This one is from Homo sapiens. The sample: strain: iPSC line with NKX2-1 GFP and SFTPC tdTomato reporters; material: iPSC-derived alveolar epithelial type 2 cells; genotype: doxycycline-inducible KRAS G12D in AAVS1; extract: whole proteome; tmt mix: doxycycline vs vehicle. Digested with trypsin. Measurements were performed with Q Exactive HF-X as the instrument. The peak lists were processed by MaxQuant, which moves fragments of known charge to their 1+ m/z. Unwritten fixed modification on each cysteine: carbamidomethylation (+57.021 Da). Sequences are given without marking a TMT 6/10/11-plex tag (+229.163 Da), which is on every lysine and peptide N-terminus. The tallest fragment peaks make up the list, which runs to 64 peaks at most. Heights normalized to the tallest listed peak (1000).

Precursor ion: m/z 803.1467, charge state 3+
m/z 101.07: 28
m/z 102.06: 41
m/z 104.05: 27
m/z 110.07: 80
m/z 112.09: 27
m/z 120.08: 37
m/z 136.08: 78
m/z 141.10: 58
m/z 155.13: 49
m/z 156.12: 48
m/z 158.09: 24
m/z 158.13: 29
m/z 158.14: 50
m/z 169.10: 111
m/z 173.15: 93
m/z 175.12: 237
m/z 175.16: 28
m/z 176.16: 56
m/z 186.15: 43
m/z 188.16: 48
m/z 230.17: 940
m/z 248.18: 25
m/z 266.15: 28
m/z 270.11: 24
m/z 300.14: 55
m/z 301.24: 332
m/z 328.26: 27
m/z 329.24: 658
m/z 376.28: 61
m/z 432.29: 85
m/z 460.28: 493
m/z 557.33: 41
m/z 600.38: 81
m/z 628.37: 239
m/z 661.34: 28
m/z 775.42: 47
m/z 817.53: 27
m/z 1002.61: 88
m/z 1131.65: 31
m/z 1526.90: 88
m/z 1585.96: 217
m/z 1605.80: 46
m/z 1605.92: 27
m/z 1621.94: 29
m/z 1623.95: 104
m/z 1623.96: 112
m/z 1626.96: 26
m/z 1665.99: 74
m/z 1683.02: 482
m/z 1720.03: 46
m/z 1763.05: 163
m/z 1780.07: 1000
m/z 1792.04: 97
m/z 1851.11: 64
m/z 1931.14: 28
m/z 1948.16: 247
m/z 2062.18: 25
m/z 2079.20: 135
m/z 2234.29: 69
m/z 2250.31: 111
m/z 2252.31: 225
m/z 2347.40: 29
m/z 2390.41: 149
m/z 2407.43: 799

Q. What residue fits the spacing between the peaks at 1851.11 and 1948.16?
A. With a residue mass of 97.05, proline (P) matches the gap of 97.05.

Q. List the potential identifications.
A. VMPAPPPKENAWVKR [high]

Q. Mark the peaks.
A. [(1780.07, "y11+"), (230.17, "tag ion"), (2407.43, "precursor+"), (329.24, "b1+"), (460.28, "b2+"), (1683.02, "y10+"), (301.24, "a1+"), (1948.16, "y13+"), (628.37, "b4+"), (175.12, "y1+"), (1585.96, "y9+"), (1763.05, "y11-NH3+"), (2079.20, "y14+"), (169.10, "internal PA"), (1002.61, "y6+"), (432.29, "a2+"), (600.38, "a4+"), (1665.99, "y10-NH3+"), (1851.11, "y12+"), (141.10, "internal PA-CO"), (300.14, "internal MPA"), (102.06, "E immonium"), (557.33, "b3+"), (1131.65, "y7+"), (266.15, "internal PAP"), (1931.14, "y13-NH3+"), (817.53, "y4+"), (104.05, "M immonium"), (112.09, "R-NH3 immonium"), (2062.18, "y14-NH3+"), (158.09, "y1-NH3+")]

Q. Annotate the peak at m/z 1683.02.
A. The ion at m/z 1683.02 is y10+, corresponding to the last 10 residues (PPKENAWVKR), charge 1+.